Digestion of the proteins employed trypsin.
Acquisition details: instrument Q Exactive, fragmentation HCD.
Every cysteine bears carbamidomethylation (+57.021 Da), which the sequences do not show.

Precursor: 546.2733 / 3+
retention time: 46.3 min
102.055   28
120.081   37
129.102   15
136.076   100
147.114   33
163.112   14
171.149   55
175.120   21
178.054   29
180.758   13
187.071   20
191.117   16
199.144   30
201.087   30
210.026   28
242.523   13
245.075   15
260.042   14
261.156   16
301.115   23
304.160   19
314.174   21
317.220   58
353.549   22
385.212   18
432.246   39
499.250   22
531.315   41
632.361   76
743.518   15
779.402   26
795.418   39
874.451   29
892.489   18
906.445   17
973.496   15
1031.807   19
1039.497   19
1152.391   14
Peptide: VVDANVDEYTVDGLK (99%)
Mass error: -0.7 ppm | Explained intensity: 59% | Bond coverage: 11 of 14 | Neutral mass: 1635.798 Da
Fragment assignments: 102.055 imm E, 129.102 y1-H2O, 136.076 imm Y, 147.114 y1, 171.149 a2, 187.071 internal DA, 199.144 b2, 301.115 internal DAN, 314.174 b3, 317.220 y3, 385.212 b4, 432.246 y4, 499.250 b5, 531.315 y5, 632.361 y6, 795.418 y7, 1039.497 y9